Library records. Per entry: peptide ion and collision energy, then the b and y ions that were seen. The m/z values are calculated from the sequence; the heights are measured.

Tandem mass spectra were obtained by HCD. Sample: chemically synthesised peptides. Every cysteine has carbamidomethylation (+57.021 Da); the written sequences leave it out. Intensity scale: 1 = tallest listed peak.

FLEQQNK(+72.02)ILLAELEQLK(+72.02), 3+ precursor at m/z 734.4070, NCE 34
  (110.071 0.08) (y1^2)
  (261.160 0.24) (b2)
  (390.202 0.06) (b3)
  (480.743 0.47) (b7^2)
  (518.261 0.05) (b4)
  (537.285 0.09) (b8^2)
  (593.827 0.05) (b9^2)
  (646.320 0.15) (b5)
  (685.888 0.06) (b11^2)
  (760.362 0.25) (b6)
  (831.446 0.48) (y6)
  (902.483 1.00) (y7)
  (960.479 0.57) (b7)
  (1015.567 0.63) (y8)
  (1073.563 0.31) (b8)
  (1128.651 0.47) (y9)
  (1186.647 0.13) (b9)
  (1241.735 0.14) (y10)

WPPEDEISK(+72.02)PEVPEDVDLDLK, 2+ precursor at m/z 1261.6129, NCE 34
  (147.113 0.21) (y1)
  (260.197 0.30) (y2)
  (284.139 0.11) (b2)
  (375.224 0.13) (y3)
  (488.308 0.18) (y4)
  (510.235 0.07) (b4)
  (603.335 0.16) (y5)
  (702.403 0.20) (y6)
  (754.304 0.07) (b6)
  (1043.526 1.00) (y9)
  (1120.047 0.06) (y19^2)
  (1142.594 0.16) (y10)
  (1154.536 0.10) (b9)
  (1168.573 0.15) (y20^2)
  (1368.689 0.83) (y12)
  (1655.837 0.09) (y14)

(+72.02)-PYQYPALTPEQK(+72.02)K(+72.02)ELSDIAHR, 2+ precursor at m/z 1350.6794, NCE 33
  (170.081 1.00) (b1)
  (175.119 0.17) (y1)
  (312.178 0.14) (y2)
  (333.145 0.70) (b2)
  (383.215 0.09) (y3)
  (461.203 0.66) (b3)
  (496.299 0.41) (y4)
  (611.326 0.07) (y5)
  (624.266 0.33) (b4)
  (698.358 0.13) (y6)
  (811.442 0.16) (y7)
  (847.939 0.14) (y13^2)
  (940.485 0.13) (y8)
  (1039.050 0.05) (y17^2)
  (1140.601 0.13) (y9)
  (1340.717 0.11) (y10)
  (1468.775 0.08) (y11)
  (1597.818 0.05) (y12)
  (1694.871 0.59) (y13)
  (1795.918 0.15) (y14)

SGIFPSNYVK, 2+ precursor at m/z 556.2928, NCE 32
  (145.061 0.08) (b2)
  (147.113 0.12) (y1)
  (246.181 0.05) (y2)
  (258.145 0.63) (b3)
  (354.190 0.23) (y6^2)
  (405.213 0.05) (b4)
  (409.245 0.06) (y3)
  (427.724 0.12) (y7^2)
  (484.266 0.01) (y8^2)
  (502.266 0.01) (b5)
  (523.287 0.06) (y4)
  (610.320 0.13) (y5)
  (703.341 0.01) (b7)
  (707.372 1.00) (y6)
  (854.441 0.57) (y7)
  (866.404 0.01) (b8)
  (967.525 0.01) (y8)
  (1024.546 0.01) (y9)

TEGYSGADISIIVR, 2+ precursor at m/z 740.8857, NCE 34
  (175.119 0.28) (y1)
  (231.098 0.49) (b2)
  (274.187 0.07) (y2)
  (288.119 0.40) (b3)
  (387.271 0.08) (y3)
  (451.182 0.02) (b4)
  (500.355 0.03) (y4)
  (538.214 0.03) (b5)
  (587.388 0.25) (y5)
  (666.273 0.02) (b7)
  (700.472 0.35) (y6)
  (815.499 0.30) (y7)
  (886.536 0.13) (y8)
  (943.557 0.60) (y9)
  (1030.589 1.00) (y10)
  (1193.652 0.14) (y11)
  (1250.674 0.62) (y12)
  (1306.652 0.02) (b13)